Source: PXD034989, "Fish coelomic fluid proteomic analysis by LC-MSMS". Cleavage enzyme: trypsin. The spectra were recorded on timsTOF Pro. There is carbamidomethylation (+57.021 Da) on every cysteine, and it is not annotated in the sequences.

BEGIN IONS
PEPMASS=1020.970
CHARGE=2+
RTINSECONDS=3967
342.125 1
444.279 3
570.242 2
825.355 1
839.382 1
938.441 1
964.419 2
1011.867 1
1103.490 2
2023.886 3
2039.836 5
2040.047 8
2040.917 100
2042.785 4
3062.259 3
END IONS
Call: LPEDDPTAVSCTFSCTLK
Certainty: 60%
Close rivals: none in contention
Precursor neutral mass: 2039.925 Da
Assignments: 1103.490 [y(9)], 964.419 [y(17)^2], 570.242 [b(5)], 839.382 [b(8)], 938.441 [b(9)], 2040.917 [precursor]